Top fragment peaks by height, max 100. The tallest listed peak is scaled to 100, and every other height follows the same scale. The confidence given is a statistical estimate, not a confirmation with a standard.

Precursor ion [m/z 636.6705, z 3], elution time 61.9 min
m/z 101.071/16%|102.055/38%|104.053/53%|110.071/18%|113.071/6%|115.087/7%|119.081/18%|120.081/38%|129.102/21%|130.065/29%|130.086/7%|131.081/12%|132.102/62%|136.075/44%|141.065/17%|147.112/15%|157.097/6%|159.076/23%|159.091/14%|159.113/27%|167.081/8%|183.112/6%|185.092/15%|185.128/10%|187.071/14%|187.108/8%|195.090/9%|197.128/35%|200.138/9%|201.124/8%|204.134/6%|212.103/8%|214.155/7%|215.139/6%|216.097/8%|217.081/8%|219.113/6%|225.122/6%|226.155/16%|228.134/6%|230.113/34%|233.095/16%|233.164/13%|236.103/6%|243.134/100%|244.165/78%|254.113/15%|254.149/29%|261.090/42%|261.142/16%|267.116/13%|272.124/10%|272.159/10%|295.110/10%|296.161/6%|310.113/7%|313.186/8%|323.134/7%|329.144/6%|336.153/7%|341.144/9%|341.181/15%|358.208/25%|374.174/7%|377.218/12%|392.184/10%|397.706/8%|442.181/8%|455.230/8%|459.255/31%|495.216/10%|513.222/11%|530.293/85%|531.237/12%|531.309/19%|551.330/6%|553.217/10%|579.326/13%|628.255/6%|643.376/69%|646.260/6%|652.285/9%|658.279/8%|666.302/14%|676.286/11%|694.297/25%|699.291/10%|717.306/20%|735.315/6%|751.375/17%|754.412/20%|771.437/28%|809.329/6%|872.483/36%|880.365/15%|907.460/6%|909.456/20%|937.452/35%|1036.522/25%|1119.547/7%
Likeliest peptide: GTLIGHN[+0.9840]GWVTQIATNPK
Confidence: fairly high
Modified residues: deamidation on N7; Molecular formula: C85H134N24O26; Bonds covered: 13 of 17; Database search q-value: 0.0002; Source protein: Small ribosomal subunit protein RACK1 (Rack1, O18640); Protein positions: 9-26; Species: Drosophila melanogaster
Fragment annotation: 530.29 is y5, 244.17 is y2, 643.38 is y6, 872.48 is y8, 937.45 is b9, 459.26 is y4, 254.15 is b3-H2O, 771.44 is y7, 358.21 is y3, 1036.52 is b10, 159.08 is b2, 129.10 is y1-H2O, 909.46 is a9, 754.41 is y7-NH3, 110.07 is immonium H, 751.38 is b8, 141.07 is b2-H2O, 101.07 is immonium Q, 226.16 is y2-H2O, 341.18 is y3-NH3, 147.11 is y1, 159.09 is immonium W, 579.33 is b6, 377.22 is y7-H2O++, 131.08 is a2, 272.16 is b3, 313.19 is y6-H2O++, 130.09 is y1-NH3, 1119.55 is b11-H2O, 310.11 is internal GHN[+0.9840], 551.33 is a6

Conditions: This one is from Drosophila melanogaster. Proteins were proteolysed with trypsin. Data were collected with HCD fragmentation on Q Exactive.